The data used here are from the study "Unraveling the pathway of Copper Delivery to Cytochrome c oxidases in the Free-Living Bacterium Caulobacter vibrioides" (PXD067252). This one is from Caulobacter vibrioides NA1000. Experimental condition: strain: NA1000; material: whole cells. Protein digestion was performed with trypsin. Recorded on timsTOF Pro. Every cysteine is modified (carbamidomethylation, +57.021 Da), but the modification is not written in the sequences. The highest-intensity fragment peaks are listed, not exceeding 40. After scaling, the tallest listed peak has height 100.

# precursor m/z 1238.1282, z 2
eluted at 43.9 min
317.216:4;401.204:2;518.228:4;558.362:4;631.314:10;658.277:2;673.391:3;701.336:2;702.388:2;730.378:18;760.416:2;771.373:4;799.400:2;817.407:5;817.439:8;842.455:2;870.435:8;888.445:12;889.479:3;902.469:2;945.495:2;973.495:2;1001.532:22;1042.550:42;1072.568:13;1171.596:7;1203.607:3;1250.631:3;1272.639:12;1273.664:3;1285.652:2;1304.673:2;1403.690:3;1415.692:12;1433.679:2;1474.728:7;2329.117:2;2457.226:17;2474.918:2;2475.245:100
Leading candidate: MVTGELVSAIAMTEPGAGSDLQGIK, 0.99
Mods: none
Molecular formula: C105H179N27O37S2
Monoisotopic mass: 2474.2397 Da
Precursor mass error: +0.9 ppm
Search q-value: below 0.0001
Stretches of unproven order: M1-E5, G16-A17, L21-Q22, G23-I24
Fragment annotation: {"y3": 317.216, "internal TGEL": 401.204, "b5": 518.228, "y5": 558.362, "b6": 631.314, "y6": 673.391, "a7": 702.388, "b7": 730.378, "y7": 760.416, "b8-H2O": 799.400, "b8": 817.407, "y8": 817.439, "b9-H2O": 870.435, "b9": 888.445, "y10": 945.495, "b10": 1001.532, "y11": 1042.550, "b11": 1072.568, "y12": 1171.596, "b12": 1203.607, "y13": 1272.639, "b13": 1304.673, "y14": 1403.690, "b14-H2O": 1415.692, "b14": 1433.679, "y15": 1474.728, "b24": 2329.117, "prec": 2475.245}